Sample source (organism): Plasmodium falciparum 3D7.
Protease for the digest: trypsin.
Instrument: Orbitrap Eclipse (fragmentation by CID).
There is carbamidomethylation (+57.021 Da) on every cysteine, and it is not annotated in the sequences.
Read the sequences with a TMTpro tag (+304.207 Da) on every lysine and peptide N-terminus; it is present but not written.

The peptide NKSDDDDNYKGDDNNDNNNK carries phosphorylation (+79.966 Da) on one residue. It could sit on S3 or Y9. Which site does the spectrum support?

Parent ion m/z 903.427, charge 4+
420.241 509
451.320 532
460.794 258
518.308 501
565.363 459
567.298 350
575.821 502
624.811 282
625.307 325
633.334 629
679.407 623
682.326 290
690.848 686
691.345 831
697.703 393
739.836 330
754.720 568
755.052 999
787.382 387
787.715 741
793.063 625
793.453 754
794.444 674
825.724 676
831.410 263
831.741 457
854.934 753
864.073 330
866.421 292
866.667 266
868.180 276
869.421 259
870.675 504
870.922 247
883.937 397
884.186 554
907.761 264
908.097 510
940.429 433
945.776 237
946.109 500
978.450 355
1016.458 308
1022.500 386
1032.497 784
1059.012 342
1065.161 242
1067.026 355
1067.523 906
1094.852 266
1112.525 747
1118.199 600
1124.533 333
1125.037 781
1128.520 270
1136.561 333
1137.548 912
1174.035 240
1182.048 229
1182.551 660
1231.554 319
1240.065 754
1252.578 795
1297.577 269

The modification is on S3: NKS[Phospho]DDDDNYKGDDNNDNNNK. Compatible with b(4)²⁺ at 567.298, y(13)²⁺ at 1067.026 and y(14)²⁺ at 1124.533: S3. Not compatible: Y9.

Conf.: confident, 99%
Peak identities: {"b(7)-H3PO4²⁺ isotope": 691.345, "y(14)²⁺ isotope": 1125.037, "y(4)": 793.453, "b(12)³⁺ isotope": 787.715, "b(7)-H3PO4²⁺": 690.848, "b(13)³⁺": 825.724, "b(6)-H3PO4²⁺": 633.334, "y(3)": 679.407, "y(1)": 451.320, "b(5)-H3PO4²⁺": 575.821, "b(4)-H3PO4²⁺": 518.308, "y(2)": 565.363, "b(12)³⁺": 787.382, "y(13)²⁺": 1067.026, "b(4)²⁺": 567.298, "y(7)": 1136.561, "y(14)²⁺": 1124.533, "b(7)²⁺": 739.836, "b(5)²⁺ isotope": 625.307, "b(6)²⁺": 682.326, "b(5)²⁺": 624.811, "b(3)-H3PO4²⁺": 460.794, "y(15)²⁺": 1182.048}